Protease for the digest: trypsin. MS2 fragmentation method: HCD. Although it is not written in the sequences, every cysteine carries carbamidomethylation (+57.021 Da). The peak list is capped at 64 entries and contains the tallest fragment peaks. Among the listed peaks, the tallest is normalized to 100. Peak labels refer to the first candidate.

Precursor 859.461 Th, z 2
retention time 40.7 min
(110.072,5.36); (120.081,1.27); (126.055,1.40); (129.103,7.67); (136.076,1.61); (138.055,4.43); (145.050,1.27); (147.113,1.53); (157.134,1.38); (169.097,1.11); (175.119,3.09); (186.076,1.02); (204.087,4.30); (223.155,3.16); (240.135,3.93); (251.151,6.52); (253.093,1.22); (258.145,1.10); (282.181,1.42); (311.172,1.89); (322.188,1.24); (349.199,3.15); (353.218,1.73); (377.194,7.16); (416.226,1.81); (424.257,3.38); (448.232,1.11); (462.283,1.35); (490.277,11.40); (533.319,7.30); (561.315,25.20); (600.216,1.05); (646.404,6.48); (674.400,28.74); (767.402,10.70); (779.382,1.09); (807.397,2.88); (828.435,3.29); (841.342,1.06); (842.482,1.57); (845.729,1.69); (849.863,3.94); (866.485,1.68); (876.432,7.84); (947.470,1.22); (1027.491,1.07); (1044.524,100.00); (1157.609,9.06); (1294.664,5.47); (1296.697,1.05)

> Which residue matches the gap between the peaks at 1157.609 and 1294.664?
Gap of 137.055 observed, consistent with residue mass 137.059 for histidine (H).

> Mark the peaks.
175.119: y1 | 416.226: y4 | 779.382: y7 | 876.432: y8 | 947.470: y9 | 1044.524: y10 | 1157.609: y11 | 1294.664: y12 | 767.402: y15++ | 282.181: b3 | 353.218: b4 | 424.257: b5 | 561.315: b6 | 674.400: b7 | 842.482: b9 | 1027.491: y10-NH3 | 157.134: a2 | 533.319: a6 | 646.404: a7 | 169.097: int. PA | 223.155: int. HI-CO | 240.135: int. PAA | 251.151: int. HI | 322.188: int. AHI | 377.194: int. PAAH | 490.277: int. PAAHI | 110.072: imm H

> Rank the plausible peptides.
ALPAAHIPAPPHEGSPR (confidence 99%)

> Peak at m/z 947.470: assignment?
The ion y9 accounts for m/z 947.470: the last 9 residues (APPHEGSPR), charge 1+.

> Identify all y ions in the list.
y1, y4, y7, y8, y9, y10, y11, y12 and y15.

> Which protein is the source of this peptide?
Zinc finger protein with KRAB and SCAN domains 1 (ZKSCAN1, P17029), residues 194 to 210.